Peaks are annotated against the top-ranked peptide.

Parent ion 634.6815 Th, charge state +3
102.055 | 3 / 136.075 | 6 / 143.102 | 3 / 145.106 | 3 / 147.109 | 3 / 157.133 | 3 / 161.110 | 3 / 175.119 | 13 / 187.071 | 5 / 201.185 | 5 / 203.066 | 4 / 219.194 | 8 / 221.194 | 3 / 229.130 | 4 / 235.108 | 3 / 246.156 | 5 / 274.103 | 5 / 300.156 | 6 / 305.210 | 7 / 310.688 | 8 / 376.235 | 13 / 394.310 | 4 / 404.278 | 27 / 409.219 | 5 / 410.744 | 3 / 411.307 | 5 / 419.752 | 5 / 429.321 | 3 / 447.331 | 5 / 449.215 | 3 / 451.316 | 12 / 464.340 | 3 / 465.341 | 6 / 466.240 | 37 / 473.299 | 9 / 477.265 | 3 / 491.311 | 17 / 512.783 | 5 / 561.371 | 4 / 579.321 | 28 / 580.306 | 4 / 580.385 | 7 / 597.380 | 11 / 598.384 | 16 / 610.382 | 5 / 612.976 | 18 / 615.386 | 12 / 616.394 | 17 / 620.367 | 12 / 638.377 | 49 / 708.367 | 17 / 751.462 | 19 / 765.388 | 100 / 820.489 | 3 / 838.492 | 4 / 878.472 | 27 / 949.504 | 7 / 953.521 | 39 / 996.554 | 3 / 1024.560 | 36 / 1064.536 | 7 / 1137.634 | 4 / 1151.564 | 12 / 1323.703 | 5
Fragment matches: {"y1 +R": 175.119, "y2 +A": 246.156, "y3 +Y": 409.219, "y4 +G": 466.240, "y5 +L": 579.321, "y6 +E": 708.367, "y7 +G": 765.388, "y8 +L": 878.472, "y9 +A": 949.504, "y10 +D": 1064.536, "y11 +S": 1151.564, "b1 +(+304.21)-V": 404.278, "b2 +S": 491.311, "b3 +F": 638.377, "b4 +L": 751.462, "b5 +S": 838.492, "b6 +D": 953.521, "b7 +A": 1024.560, "b8 +L": 1137.634, "b10 +GE": 1323.703, "y2-NH3": 229.130, "y4-NH3": 449.215, "b2-H2O": 473.299, "b3-H2O": 620.367, "b5-H2O": 820.489, "a3": 610.382, "int(DA)": 187.071, "int(SD)": 203.066, "int(SF)": 235.108, "int(SDA)": 274.103, "int(DAL)": 300.156, "imm(E)": 102.055, "imm(Y)": 136.075, "whole tag": 305.210}
Candidate: (+304.21)-VSFLSDALGELGYAR
Match confidence: 99%
Backbone bonds with an ion: 14 of 14
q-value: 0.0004
Protein: Bromo domain-containing protein (PHATRDRAFT_45987, B7FZE5)
Precursor neutral mass: 1901.023 Da
Order taken from the database: none

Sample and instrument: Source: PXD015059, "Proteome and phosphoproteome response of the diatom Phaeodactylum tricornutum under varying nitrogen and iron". Species: Phaeodactylum tricornutum. Recorded for this sample: material: cells. The protease used was trypsin. Spectrometer: LTQ Orbitrap Velos.